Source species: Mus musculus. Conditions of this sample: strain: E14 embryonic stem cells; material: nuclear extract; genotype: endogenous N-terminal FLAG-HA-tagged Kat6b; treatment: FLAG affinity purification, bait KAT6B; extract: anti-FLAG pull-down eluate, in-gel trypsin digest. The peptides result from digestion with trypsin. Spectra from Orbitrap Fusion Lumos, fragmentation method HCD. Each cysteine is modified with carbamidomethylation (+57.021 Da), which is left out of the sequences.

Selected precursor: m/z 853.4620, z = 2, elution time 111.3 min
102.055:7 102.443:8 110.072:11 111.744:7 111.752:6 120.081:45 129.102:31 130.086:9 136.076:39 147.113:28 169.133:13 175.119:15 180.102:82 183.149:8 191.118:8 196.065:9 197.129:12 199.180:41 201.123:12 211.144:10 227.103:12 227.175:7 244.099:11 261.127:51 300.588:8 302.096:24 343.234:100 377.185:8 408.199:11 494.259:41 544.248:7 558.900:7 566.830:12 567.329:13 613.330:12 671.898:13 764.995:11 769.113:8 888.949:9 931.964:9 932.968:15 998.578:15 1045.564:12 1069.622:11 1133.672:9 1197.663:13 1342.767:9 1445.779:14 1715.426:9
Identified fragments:
m/z 147.113: y1 +K
m/z 343.234: y3 +PV
m/z 998.578: y9
m/z 1069.622: y10 +A
m/z 1197.663: y11 +Q
m/z 1445.779: y13 +FT
m/z 261.127: b2 +IM[Oxidation]
m/z 408.199: b3 +F
m/z 129.102: y1-18
m/z 130.086: y1-17
m/z 197.129: b2-64
m/z 120.081: imm(F)
Top hit: IM[Oxidation]FTQALNLDSIPVK (0.99)
Theoretical neutral mass: 1704.9120 Da | Precursor error: -1.5 ppm | Explained intensity: 39% | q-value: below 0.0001 | Protein match: Nucleolar pre-ribosomal-associated protein 1 (Urb1, Q571H0) | Protein positions: 438-452 | Precursor neutral mass: 1704.909 Da | Stretches of unproven order: I1-M2, L7-I12, P13-V14